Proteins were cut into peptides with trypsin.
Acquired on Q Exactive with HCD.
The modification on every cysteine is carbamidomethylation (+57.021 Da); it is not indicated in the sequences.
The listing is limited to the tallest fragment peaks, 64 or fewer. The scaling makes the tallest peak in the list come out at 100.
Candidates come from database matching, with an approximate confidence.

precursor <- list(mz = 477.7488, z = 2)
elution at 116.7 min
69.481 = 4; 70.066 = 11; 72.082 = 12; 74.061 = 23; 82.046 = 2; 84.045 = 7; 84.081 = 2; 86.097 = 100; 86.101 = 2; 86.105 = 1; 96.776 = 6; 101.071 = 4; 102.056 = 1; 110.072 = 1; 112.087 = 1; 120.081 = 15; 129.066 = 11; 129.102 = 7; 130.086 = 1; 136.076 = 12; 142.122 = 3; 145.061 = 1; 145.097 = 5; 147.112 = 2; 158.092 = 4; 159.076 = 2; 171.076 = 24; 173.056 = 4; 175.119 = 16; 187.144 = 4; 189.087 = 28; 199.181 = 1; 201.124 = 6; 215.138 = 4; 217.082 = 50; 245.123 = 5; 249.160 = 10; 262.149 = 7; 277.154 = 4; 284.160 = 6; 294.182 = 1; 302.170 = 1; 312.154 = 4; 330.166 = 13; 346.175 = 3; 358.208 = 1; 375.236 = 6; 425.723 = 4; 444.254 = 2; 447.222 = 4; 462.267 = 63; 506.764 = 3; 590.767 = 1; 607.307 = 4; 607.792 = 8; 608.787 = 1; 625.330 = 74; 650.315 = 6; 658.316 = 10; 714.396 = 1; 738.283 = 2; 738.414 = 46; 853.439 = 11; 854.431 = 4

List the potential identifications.
TDLYSLSR (firm)

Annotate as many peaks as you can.
y1 +R 175.119
y2 +S 262.149
y3 +L 375.236
y4 +S 462.267
y5 +Y 625.330
y6 +L 738.414
y7 +D 853.439
b2 +TD 217.082
b3 +L 330.166
y1-NH3 158.092
y2-NH3 245.123
y3-NH3 358.208
y4-H2O 444.254
b3-H2O 312.154
a1 74.061
a2 189.087
a3 302.170
internal SL 201.124
internal LY-CO 249.160
internal LY 277.154
L/I immonium 86.097
R-NH3 immonium 112.087
Y immonium 136.076

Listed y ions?
y1, y2, y3, y4, y5, y6 and y7.